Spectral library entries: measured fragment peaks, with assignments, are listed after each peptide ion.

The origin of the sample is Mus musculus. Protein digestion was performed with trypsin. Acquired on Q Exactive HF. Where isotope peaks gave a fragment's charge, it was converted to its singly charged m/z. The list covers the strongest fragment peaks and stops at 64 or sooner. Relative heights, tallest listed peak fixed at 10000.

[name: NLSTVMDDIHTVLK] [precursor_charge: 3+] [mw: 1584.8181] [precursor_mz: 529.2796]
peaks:
(141.102,554);
(143.081,452);
(143.118,648);
(147.113,1236) y1;
(155.118,2194);
(161.092,641) int ST-CO;
(171.076,540) int ST-H2O;
(173.128,1787) int LS-CO;
(175.119,439);
(183.113,2405) int LS-H2O;
(189.087,1387) int ST;
(200.139,10000) a2;
(201.123,1327) int LS;
(203.121,527);
(211.107,900) b2-NH3;
(228.134,2737) b2;
(239.114,210) int HT;
(252.134,235);
(256.128,211);
(260.197,1129) y2;
(270.144,2930) int STV-H2O;
(272.171,946);
(280.129,203);
(281.112,196);
(284.160,267);
(288.155,788) int STV;
(312.155,370);
(315.166,338) b3;
(346.143,332) int VMD;
(355.731,485) y6^2;
(359.264,408) y3;
(362.101,331) int MDD;
(366.212,490);
(380.211,189);
(451.266,446) int IHTV;
(460.312,1642) y4;
(461.168,182) int VMDD;
(470.758,282) y8^2;
(471.261,356);
(582.253,205);
(597.371,2100) y5;
(612.243,187);
(642.430,390);
(663.310,558);
(695.282,336);
(710.455,939) y6;
(713.290,540);
(713.466,608);
(732.381,188);
(759.417,252);
(794.345,737);
(812.360,736);
(825.482,903) y7;
(859.478,193);
(922.498,212) y8-H2O;
(925.444,594);
(940.510,3977) y8;
(1053.536,732) y9-H2O;
(1071.550,9551) y9;
(1157.714,1460);
(1170.618,2729) y10;
(1271.662,411) y11;
(1322.674,327);
(1358.693,1615) y12
ID confidence: 99%

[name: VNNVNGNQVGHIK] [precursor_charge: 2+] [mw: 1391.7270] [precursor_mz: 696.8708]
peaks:
(147.113,803) y1;
(175.080,230);
(186.124,1863) a2;
(188.592,257);
(196.389,272);
(197.092,435) b2-NH3;
(214.119,4243) b2;
(225.152,266);
(229.093,1078) int NN;
(260.198,704) y2;
(311.135,1499) b3-NH3;
(328.162,5767) b3;
(365.519,322);
(427.231,473) b4;
(454.277,3032) y4;
(483.762,396) y9^2;
(536.220,346);
(594.566,598);
(611.539,349);
(628.301,406);
(639.325,675);
(643.061,567);
(647.839,785);
(820.407,729);
(852.475,3484) y8;
(928.581,473);
(966.514,9756) y9;
(1065.583,1122) y10;
(1231.281,429);
(1270.564,10000);
(1342.523,484);
(1375.707,2263);
(1384.960,510)
ID confidence: 99%

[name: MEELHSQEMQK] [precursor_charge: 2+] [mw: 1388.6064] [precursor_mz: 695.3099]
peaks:
(147.113,842) y1;
(188.074,183);
(233.095,1271) a2;
(240.134,222);
(241.082,129) int EE-H2O;
(251.151,184) int LH;
(257.160,252) y2-H2O;
(258.145,567) y2-NH3;
(259.093,102) int EE;
(260.106,139) int MQ;
(261.090,2416) b2;
(266.873,120);
(275.171,540) y2;
(390.133,2827) b3;
(406.212,814) y3;
(434.170,101);
(482.200,206) int HSQE;
(483.228,121);
(492.706,254) b8^2;
(503.218,179) b4;
(535.254,177) y4;
(556.263,793) y9-H2O^2;
(612.279,1045) a5;
(613.239,133);
(629.790,237) y10^2;
(640.279,935) b5;
(657.796,105);
(663.313,174) y5;
(677.800,162);
(680.787,203);
(724.327,303);
(727.308,175) b6;
(733.321,118) y6-NH3;
(739.722,109);
(741.295,111);
(750.345,3743) y6;
(837.356,135) b7-H2O;
(855.371,200) b7;
(869.392,273) y7-H2O;
(870.381,165) y7-NH3;
(887.405,4631) y7;
(984.411,1768) b8;
(1000.487,1785) y8;
(1115.451,1201) b9;
(1129.532,2405) y9;
(1243.510,286) b10;
(1348.539,110);
(1371.601,1427);
(1389.610,10000) precursor
ID confidence: 99%